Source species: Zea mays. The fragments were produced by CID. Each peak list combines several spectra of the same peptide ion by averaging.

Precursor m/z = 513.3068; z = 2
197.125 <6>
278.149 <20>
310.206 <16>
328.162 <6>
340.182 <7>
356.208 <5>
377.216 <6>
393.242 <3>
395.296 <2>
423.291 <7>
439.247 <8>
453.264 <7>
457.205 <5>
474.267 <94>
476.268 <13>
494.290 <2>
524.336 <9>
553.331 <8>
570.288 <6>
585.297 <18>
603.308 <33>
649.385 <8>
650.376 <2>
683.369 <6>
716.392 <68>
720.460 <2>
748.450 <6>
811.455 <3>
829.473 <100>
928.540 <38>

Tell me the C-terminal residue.
Lysine, written K.

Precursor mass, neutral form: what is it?
1024.599 Da, found by subtracting 1.00728 from the m/z and multiplying the difference by 2.

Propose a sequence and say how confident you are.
{"PVILEPVMK": "99%"}

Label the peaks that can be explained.
197.125 = b2, 278.149 = y2, 310.206 = b3, 328.162 = internal-PVM, 340.182 = internal-LEP, 356.208 = internal-ILE, 377.216 = y3, 395.296 = a4, 423.291 = b4, 439.247 = internal-LEPV, 453.264 = internal-ILEP, 457.205 = internal-EPVM, 474.267 = y4, 585.297 = y5-H2O, 603.308 = y5, 649.385 = b6, 716.392 = y6, 720.460 = a7, 748.450 = b7, 811.455 = y7-H2O, 829.473 = y7, 928.540 = y8

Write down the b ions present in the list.
b2, b3, b4, b6 and b7.

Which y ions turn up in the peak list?
y2, y3, y4, y5, y6, y7 and y8.

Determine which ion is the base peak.
Assignment for m/z 829.473: y7, i.e. the last 7 residues (ILEPVMK), charge 1+.